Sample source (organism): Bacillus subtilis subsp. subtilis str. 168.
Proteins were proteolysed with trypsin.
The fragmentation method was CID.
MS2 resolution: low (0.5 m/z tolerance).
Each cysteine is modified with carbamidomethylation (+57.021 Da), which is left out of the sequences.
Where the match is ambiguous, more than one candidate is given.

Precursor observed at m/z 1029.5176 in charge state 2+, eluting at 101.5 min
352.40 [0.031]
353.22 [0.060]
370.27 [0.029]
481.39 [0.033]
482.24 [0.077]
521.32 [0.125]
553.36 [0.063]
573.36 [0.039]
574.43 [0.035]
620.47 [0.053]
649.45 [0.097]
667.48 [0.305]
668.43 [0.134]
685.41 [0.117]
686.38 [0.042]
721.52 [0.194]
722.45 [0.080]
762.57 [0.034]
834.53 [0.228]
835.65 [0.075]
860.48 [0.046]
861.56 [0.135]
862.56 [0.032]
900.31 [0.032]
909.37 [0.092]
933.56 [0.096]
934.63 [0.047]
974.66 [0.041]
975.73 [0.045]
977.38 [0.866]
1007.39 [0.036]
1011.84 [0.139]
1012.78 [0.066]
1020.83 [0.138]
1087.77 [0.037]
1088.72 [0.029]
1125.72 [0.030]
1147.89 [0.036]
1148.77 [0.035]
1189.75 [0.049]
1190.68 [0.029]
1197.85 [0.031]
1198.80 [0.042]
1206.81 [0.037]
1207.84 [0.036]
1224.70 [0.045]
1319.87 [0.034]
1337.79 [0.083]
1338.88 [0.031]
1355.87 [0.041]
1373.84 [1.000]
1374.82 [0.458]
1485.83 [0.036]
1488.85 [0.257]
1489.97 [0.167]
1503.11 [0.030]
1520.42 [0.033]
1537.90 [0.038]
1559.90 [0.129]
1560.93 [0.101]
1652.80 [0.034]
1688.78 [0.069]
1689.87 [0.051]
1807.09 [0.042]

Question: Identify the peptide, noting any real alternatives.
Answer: QLQEADPELTVLTVDGDSK 99%

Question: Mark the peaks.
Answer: 1373.84 -> y13 | 1374.82 -> y13 M+1 | 667.48 -> b6-H2O | 1488.85 -> y14 | 834.53 -> y8 | 721.52 -> y7 | 1489.97 -> y14 M+1 | 1020.83 -> precursor-H2O++ | 1559.90 -> y15 | 521.32 -> y5 | 685.41 -> b6 | 1560.93 -> y15 M+1 | 933.56 -> y9 | 909.37 -> y17++ | 1337.79 -> b12 | 722.45 -> y7 M+1 | 482.24 -> b4-NH3 | 835.65 -> y8 M+1 | 1688.78 -> y16 | 553.36 -> b5-NH3 | 353.22 -> b3-NH3 | 620.47 -> y6 | 1689.87 -> y16 M+1 | 934.63 -> y9 M+1 | 1224.70 -> b11 | 1807.09 -> b17-H2O | 686.38 -> b6 M+1 | 1355.87 -> y13-H2O | 1537.90 -> b14 | 1206.81 -> b11-H2O | 1207.84 -> b11-H2O M+1 | 1652.80 -> b15 | 1319.87 -> b12-H2O | 481.39 -> b4-H2O | 1338.88 -> b12 M+1 | 352.40 -> b3-H2O | 1125.72 -> b10 | 370.27 -> b3

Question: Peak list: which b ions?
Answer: b3, b6, b10, b11, b12, b14 and b15.